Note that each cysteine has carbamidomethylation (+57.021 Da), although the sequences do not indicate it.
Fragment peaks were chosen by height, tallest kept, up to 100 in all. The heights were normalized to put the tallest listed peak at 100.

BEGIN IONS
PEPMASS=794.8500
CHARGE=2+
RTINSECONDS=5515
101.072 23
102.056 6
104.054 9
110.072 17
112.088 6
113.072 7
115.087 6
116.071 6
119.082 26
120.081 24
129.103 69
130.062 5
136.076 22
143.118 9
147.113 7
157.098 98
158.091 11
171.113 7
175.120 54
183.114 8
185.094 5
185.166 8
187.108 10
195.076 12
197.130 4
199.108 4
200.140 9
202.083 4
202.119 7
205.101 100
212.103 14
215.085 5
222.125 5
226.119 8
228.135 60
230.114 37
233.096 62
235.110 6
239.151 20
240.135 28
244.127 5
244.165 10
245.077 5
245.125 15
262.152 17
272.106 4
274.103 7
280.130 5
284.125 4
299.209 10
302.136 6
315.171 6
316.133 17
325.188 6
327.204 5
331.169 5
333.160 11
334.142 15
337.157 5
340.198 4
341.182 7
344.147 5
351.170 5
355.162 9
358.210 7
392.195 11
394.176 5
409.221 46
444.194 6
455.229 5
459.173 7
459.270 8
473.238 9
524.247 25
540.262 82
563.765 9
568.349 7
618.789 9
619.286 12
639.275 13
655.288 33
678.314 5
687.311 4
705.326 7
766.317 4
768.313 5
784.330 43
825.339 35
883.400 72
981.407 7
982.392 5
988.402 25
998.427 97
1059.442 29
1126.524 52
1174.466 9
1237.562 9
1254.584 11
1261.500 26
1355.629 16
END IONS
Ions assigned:
ion	m/z
a(2)	205.101
y(8)	998.427
y(4)	540.262
y(7)	883.400
b(2)	233.096
y(1)	175.120
y(9)	1126.524
y(3)	409.221
y(6)	784.330
internal TQ	230.114
y(5)	655.288
imm. F	120.081
imm. Q	101.072
y(2)	262.152
b(3)-H2O	316.133
y(11)	1355.629
y(2)-NH3	245.125
b(3)	334.142
internal TQ-H2O	212.103
y(10)-NH3^2	619.286
y(1)-NH3	158.091
y(3)-NH3	392.195
y(10)	1254.584
internal TQKD	473.238
y(10)-NH3	1237.562
imm. M	104.054
y(10)-H2O^2	618.789
y(9)^2	563.765
internal DVED	459.173
y(8)-NH3	981.407
internal TQK	358.210
b(6)	705.326
internal TQ-CO	202.119
internal FS	235.110
b(4)-H2O	444.194
imm. E	102.056
imm. R-NH3	112.088
b(2)-H2O	215.085
internal DVE	344.147
internal ED	245.077
y(11)^2	678.314
y(6)-H2O	766.317
b(6)-H2O	687.311
internal TQK-H2O	340.198
Likeliest peptide: TMTQKDVEDMFSR at M+1
Conf.: probable
Could also be: none close
Formula: C65H106N18O24S2; Calculated monoisotopic mass: 1586.7069 Da; Explained intensity: 57%; Protein's organism: Homo sapiens; Order taken from the database: T1-M2

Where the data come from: The sample analysed here came from Homo sapiens. Sample details: material: peripheral blood mononuclear cells; treatment: inflammatory stimulation; extract: nuclear proteins; method: Q Exactive LC-MS/MS. Proteins were proteolysed with trypsin. Fragmentation was done with HCD.